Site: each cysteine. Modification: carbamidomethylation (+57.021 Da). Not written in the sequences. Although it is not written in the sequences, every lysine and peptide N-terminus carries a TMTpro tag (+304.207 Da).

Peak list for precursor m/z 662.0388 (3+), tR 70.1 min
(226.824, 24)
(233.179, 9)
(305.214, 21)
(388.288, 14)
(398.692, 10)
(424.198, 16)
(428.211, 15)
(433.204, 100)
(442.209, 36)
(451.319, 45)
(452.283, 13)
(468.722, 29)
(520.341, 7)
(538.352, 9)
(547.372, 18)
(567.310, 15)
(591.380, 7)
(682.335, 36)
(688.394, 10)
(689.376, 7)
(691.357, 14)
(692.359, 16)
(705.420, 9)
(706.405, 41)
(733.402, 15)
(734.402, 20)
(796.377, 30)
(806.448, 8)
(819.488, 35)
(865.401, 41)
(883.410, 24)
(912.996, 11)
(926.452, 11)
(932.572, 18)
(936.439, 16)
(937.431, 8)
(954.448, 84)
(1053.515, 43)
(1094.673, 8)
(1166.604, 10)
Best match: FDDNSAVLINAS(-h2o)K
Confidence in the match: favoured
Neutral mass: 1983.095 Da
Assignments: 305.214 = tag ion; 451.319 = y(1); 452.283 = b(1); 520.341 = y(2); 567.310 = b(2); 591.380 = y(3); 682.335 = b(3); 688.394 = y(4)-NH3; 705.420 = y(4); 796.377 = b(4); 865.401 = b(5)-H2O; 883.410 = b(5); 926.452 = a(6); 936.439 = b(6)-H2O; 954.448 = b(6); 1053.515 = b(7); 1166.604 = b(8)

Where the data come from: The protease here was trypsin. For these measurements the instrument was Orbitrap Fusion Lumos.